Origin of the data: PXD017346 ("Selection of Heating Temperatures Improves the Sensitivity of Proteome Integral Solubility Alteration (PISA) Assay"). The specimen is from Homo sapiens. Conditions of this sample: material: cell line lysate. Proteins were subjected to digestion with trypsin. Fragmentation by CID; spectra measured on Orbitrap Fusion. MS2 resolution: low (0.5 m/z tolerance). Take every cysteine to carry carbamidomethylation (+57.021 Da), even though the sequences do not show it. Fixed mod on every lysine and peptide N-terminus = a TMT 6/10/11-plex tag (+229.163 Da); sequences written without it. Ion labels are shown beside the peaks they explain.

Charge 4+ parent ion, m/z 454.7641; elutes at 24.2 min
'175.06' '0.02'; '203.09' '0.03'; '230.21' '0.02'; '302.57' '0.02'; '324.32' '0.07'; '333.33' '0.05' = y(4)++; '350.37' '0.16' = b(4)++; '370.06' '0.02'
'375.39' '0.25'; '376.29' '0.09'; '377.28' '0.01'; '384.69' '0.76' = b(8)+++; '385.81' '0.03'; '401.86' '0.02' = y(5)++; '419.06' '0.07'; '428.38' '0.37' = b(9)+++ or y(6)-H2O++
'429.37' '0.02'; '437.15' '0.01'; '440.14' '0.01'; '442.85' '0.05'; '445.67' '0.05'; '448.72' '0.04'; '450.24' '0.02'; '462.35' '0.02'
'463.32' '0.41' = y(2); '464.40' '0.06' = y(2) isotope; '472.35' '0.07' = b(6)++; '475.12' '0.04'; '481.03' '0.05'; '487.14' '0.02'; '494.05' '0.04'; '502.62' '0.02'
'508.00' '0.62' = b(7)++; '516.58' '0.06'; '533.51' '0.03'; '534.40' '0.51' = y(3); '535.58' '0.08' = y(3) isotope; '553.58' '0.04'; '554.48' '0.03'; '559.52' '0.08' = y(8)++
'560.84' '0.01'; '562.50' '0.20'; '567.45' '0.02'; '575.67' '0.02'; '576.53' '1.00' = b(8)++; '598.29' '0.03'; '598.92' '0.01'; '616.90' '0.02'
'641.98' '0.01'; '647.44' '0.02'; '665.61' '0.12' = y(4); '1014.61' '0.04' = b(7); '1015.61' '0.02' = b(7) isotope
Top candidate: RVVDLMAHMASK, probability 0.99
Precursor error: +0.5 ppm
From protein: Glyceraldehyde-3-phosphate dehydrogenase (GAPDH, P04406)
Location: 323-334
Measured neutral mass: 1815.027 Da
Peptide ends: one end was not made by the enzyme